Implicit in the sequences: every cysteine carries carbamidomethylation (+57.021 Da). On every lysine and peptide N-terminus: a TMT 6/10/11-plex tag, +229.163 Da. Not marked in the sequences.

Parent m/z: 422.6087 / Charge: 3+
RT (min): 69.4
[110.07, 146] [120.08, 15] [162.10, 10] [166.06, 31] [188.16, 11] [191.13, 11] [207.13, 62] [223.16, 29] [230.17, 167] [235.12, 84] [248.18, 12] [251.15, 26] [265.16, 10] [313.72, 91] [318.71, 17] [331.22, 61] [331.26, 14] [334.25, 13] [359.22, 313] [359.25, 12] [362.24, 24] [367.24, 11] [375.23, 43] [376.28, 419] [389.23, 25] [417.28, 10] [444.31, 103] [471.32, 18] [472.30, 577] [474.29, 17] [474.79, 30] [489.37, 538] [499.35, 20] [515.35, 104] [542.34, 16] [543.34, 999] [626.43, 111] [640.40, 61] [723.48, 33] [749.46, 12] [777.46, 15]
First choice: ELAPHLK, 99%
Formula: C53[13C]8H102N12[15N]2O14
Theoretical neutral mass: 1264.7909 Da
Intensity explained: 93%
Bond coverage: 6 of 6
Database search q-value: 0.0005
Species: Desulfitobacterium hafniense
Ions assigned:
[110.07, 146][imm(H)] [120.08, 15][unassigned] [162.10, 10][unassigned] [166.06, 31][unassigned] [188.16, 11][unassigned] [191.13, 11][unassigned] [207.13, 62][internal PH-CO] [223.16, 29][internal HL-CO] [230.17, 167][intact tag] [235.12, 84][internal PH] [248.18, 12][unassigned] [251.15, 26][internal HL] [265.16, 10][unassigned] [313.72, 91][y3²⁺] [318.71, 17][unassigned] [331.22, 61][a1] [331.26, 14][unassigned] [334.25, 13][unassigned] [359.22, 313][b1] [359.25, 12][y1-NH3] [362.24, 24][y4²⁺] [367.24, 11][unassigned] [375.23, 43][unassigned] [376.28, 419][y1] [389.23, 25][b5²⁺] [417.28, 10][unassigned] [444.31, 103][a2] [471.32, 18][unassigned] [472.30, 577][b2] [474.29, 17][unassigned] [474.79, 30][unassigned] [489.37, 538][y2] [499.35, 20][unassigned] [515.35, 104][a3] [542.34, 16][unassigned] [543.34, 999][b3] [626.43, 111][y3] [640.40, 61][b4] [723.48, 33][y4] [749.46, 12][a5] [777.46, 15][b5]

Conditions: The sample originates from Desulfitobacterium hafniense DCB-2. Sample details: strain: DCB-2; material: cells; extract: OFF-Gel peptide fraction; fraction: 09. Cleavage enzyme: trypsin. The fragmentation method was HCD, and the measurements were made on Orbitrap Fusion Lumos.